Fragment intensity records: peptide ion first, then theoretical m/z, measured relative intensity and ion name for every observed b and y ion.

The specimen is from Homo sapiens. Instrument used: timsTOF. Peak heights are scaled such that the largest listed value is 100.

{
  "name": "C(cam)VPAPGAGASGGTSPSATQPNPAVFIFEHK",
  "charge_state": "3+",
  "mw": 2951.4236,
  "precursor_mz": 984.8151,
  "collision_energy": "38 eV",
  "msms": [[260.106, 48, "b2"], [428.196, 47, "b4"], [820.435, 49, "y6"], [868.398, 38, "b10"], [1150.569, 100, "y23(2+)"], [1263.125, 61, "y26(2+)"], [1298.643, 91, "y27(2+)"], [1298.689, 86, "y11"], [1347.170, 78, "y28(2+)"]]
}

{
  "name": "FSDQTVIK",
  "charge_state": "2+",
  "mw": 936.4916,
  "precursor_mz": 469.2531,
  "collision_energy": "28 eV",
  "msms": [[260.197, 51, "y2"], [350.135, 64, "b3"], [359.265, 96, "y3"], [460.313, 50, "y4"], [588.372, 58, "y5"], [678.309, 52, "b6"], [703.398, 91, "y6"], [790.430, 100, "y7"], [791.393, 47, "b7"]]
}

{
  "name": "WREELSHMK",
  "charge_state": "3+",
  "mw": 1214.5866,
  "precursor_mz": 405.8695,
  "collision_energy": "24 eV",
  "msms": [[278.153, 35, "y2"], [301.140, 66, "b4(2+)"], [343.188, 74, "b2"], [415.212, 26, "y3"], [437.210, 46, "y7(2+)"], [472.230, 23, "b3"], [502.244, 100, "y4"], [515.261, 96, "y8(2+)"], [601.273, 63, "b4"], [615.328, 73, "y5"], [714.357, 57, "b5"], [801.389, 61, "b6"]]
}

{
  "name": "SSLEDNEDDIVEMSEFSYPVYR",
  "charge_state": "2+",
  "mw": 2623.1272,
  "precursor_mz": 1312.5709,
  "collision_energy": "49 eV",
  "msms": [[534.303, 58, "y4"], [784.399, 74, "y6"], [931.467, 73, "y7"], [1005.364, 54, "b9"], [1118.448, 100, "b10"], [1477.600, 92, "b13"]]
}

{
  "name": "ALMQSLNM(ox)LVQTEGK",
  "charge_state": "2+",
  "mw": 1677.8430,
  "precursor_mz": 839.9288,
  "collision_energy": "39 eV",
  "msms": [[204.134, 70, "y2"], [333.177, 46, "y3"], [434.225, 100, "y4"], [444.228, 17, "b4"], [531.260, 17, "b5"], [562.283, 67, "y5"], [661.352, 36, "y6"], [774.436, 29, "y7"], [905.422, 35, "b8"], [921.471, 27, "y8"], [1018.506, 37, "b9"], [1035.514, 22, "y9"], [1117.574, 21, "b10"], [1148.598, 24, "y10"], [1235.630, 24, "y11"], [1363.689, 16, "y12"], [1475.723, 18, "b13"]]
}

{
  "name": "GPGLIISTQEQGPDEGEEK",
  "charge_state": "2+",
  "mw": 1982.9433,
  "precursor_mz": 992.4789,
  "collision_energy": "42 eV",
  "msms": [[438.271, 72, "b5"], [462.219, 67, "y4"], [551.355, 69, "b6"], [591.262, 31, "y5"], [638.387, 66, "b7"], [706.289, 32, "y6"], [803.342, 33, "y7"], [860.363, 100, "y8"], [867.493, 41, "b9"], [1117.464, 54, "y10"], [1245.523, 71, "y11"], [1278.669, 33, "b13"], [1433.603, 69, "y13"], [1659.771, 37, "y15"]]
}

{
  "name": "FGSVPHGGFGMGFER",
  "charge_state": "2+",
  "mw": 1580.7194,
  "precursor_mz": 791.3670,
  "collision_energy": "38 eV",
  "msms": [[292.129, 58, "b3"], [391.198, 100, "b4"], [451.230, 63, "y3"], [488.250, 79, "b5"], [508.251, 47, "y4"], [625.309, 44, "b6"], [696.313, 69, "y6"], [886.421, 29, "b9"], [900.403, 48, "y8"], [957.425, 46, "y9"], [1094.484, 30, "y10"], [1131.504, 43, "b12"], [1191.536, 83, "y11"]]
}

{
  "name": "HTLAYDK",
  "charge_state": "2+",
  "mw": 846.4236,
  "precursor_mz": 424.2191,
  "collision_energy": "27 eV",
  "msms": [[239.114, 57, "b2"], [262.140, 58, "y2"], [352.198, 46, "b3"], [423.235, 100, "b4"], [425.203, 31, "y3"], [496.240, 70, "y4"], [586.298, 49, "b5"], [609.324, 48, "y5"], [701.325, 72, "b6"], [710.372, 87, "y6"]]
}

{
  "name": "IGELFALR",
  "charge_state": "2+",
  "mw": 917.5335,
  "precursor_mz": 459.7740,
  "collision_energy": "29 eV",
  "msms": [[288.203, 10, "y2"], [300.155, 30, "b3"], [359.240, 48, "y3"], [413.239, 14, "b4"], [506.309, 48, "y4"], [560.308, 7, "b5"], [619.393, 43, "y5"], [631.345, 16, "b6"], [748.435, 29, "y6"], [805.457, 100, "y7"]]
}

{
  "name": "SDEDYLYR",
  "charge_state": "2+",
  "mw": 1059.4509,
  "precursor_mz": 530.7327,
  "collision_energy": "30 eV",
  "msms": [[203.066, 18, "b2"], [332.109, 12, "b3"], [338.182, 48, "y2"], [447.136, 38, "b4"], [451.266, 56, "y3"], [610.199, 38, "b5"], [614.330, 53, "y4"], [723.283, 19, "b6"], [729.357, 100, "y5"], [858.399, 89, "y6"], [973.426, 17, "y7"]]
}

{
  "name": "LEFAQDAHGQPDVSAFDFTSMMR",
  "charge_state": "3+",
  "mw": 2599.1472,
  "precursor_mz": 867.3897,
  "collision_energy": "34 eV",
  "msms": [[243.134, 47, "b2"], [306.159, 64, "y2"], [390.202, 39, "b3"], [437.200, 75, "y3"], [444.191, 94, "y7(2+)"], [461.239, 48, "b4"], [517.725, 37, "y8(2+)"], [524.232, 29, "y4"], [549.254, 48, "b10(2+)"], [553.244, 55, "y9(2+)"], [589.298, 58, "b5"], [596.760, 33, "y10(2+)"], [625.280, 79, "y5"], [646.294, 33, "y11(2+)"], [655.294, 62, "b12(2+)"], [704.325, 69, "b6"], [704.828, 100, "b13(2+)"], [748.344, 60, "b14(2+)"], [752.334, 84, "y13(2+)"], [772.348, 28, "y6"], [775.362, 44, "b7"], [783.863, 75, "b15(2+)"], [857.397, 86, "b16(2+)"], [887.375, 25, "y7"], [912.421, 52, "b8"], [913.403, 38, "y16(2+)"], [914.910, 79, "b17(2+)"], [948.922, 87, "y17(2+)"], [969.442, 21, "b9"], [988.445, 77, "b18(2+)"], [1006.435, 64, "y18(2+)"], [1034.443, 34, "y8"], [1038.969, 42, "b19(2+)"], [1070.465, 74, "y19(2+)"], [1097.501, 35, "b10"], [1105.480, 42, "y9"], [1105.983, 41, "y20(2+)"], [1179.518, 90, "y21(2+)"], [1192.513, 65, "y10"], [1213.525, 28, "b22(2+)"], [1291.581, 29, "y11"], [1309.581, 26, "b12"], [1408.649, 39, "b13"], [1503.661, 26, "y13"], [1566.718, 38, "b15"]]
}

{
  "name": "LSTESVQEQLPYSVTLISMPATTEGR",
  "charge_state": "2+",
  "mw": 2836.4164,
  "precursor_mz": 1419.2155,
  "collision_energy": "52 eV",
  "msms": [[518.246, 56, "b5"], [617.314, 65, "b6"], [731.368, 35, "y7"], [862.409, 81, "y8"], [949.441, 58, "y9"], [1002.474, 31, "b9"], [1115.558, 50, "b10"], [1276.657, 100, "y12"]]
}

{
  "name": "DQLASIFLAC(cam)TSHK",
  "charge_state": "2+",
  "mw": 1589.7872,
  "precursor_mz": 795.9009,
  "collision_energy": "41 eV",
  "msms": [[244.093, 31, "b2"], [284.172, 32, "y2"], [357.177, 71, "b3"], [371.204, 12, "y3"], [428.214, 76, "b4"], [472.251, 23, "y4"], [515.246, 48, "b5"], [628.330, 31, "b6"], [632.282, 29, "y5"], [703.319, 85, "y6"], [775.398, 31, "b7"], [816.403, 52, "y7"], [888.483, 24, "b8"], [959.520, 24, "b9"], [963.472, 100, "y8"], [1076.556, 40, "y9"], [1163.588, 100, "y10"], [1234.625, 46, "y11"], [1347.709, 36, "y12"]]
}